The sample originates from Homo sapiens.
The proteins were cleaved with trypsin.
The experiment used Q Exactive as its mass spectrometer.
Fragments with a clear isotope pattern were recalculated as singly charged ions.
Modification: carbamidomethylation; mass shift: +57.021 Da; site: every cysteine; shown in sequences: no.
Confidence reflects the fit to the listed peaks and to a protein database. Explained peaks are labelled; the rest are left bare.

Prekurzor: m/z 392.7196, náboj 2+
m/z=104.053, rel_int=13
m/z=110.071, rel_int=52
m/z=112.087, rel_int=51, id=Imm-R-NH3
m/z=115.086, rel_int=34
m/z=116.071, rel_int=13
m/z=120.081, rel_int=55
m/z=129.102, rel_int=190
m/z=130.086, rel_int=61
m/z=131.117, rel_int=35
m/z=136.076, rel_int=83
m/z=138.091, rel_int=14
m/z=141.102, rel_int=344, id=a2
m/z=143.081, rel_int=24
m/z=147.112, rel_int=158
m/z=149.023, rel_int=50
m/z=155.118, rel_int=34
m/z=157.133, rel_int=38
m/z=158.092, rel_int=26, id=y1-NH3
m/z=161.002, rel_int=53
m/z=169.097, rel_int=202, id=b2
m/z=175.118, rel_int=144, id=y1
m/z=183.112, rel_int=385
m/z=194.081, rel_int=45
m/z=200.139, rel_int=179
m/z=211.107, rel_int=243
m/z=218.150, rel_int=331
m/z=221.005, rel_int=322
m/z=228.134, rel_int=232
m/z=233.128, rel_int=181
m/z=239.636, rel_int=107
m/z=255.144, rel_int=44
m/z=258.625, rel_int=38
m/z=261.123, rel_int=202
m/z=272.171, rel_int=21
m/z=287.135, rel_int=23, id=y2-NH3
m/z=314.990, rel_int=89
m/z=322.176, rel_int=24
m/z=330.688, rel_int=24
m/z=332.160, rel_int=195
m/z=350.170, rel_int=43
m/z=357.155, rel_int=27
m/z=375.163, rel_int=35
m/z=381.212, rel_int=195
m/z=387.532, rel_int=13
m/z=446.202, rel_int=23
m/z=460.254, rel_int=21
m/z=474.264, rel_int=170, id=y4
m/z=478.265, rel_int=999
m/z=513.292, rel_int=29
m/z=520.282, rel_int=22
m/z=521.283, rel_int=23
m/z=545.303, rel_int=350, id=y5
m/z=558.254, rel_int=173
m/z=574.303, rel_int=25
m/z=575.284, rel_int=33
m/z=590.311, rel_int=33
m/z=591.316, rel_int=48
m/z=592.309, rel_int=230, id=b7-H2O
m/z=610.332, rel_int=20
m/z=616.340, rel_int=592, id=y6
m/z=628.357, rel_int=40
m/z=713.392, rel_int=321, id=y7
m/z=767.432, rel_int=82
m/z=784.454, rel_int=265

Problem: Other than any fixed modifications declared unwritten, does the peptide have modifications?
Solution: No, there is none to report.

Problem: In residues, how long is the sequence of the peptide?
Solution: A total of 8 residues.

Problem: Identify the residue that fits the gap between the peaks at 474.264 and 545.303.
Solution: Delta = 71.039; match: alanine (A) (residue mass 71.037).

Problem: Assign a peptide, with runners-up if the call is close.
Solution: APAAGLER, confident, 98%

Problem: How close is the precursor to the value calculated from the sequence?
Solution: The m/z should be 392.7192 in theory, so the error is +0.9 ppm.

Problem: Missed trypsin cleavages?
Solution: None.